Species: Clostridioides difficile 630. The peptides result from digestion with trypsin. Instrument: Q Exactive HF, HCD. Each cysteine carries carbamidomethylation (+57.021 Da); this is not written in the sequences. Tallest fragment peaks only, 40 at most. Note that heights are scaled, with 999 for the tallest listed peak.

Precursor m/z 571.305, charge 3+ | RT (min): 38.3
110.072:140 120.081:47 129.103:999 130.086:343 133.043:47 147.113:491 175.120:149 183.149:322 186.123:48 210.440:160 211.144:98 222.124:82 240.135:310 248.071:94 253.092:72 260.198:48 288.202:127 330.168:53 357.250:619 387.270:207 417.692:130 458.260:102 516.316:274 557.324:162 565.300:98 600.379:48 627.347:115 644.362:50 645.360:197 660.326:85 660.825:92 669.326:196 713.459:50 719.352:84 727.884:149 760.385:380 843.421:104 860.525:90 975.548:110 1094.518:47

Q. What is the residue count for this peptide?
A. The peptide has 14 residues.

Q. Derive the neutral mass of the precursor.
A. From (m/z − 1.00728) × 3 we get 1710.893 Da.

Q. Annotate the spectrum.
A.
147.113 y1 +K
260.198 y2 +I
357.250 y3 +P
600.379 y5 +KD
713.459 y6 +L
860.525 y7 +F
975.548 y8 +D
727.884 y12^2
129.103 y1-18
130.086 y1-17
240.135 b2-18
719.352 b6-18
417.692 b7-18^2
1094.518 b9-18
669.326 b11-18^2
565.300 p-18^3
183.149 int(PI-28)
211.144 int(PI)
253.092 int(HD)
110.072 H immonium
120.081 F immonium

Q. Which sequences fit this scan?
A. EKNVEHDFLKDPIK (prob. 99%)

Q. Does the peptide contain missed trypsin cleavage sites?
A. After K2 and K10; 2 in total.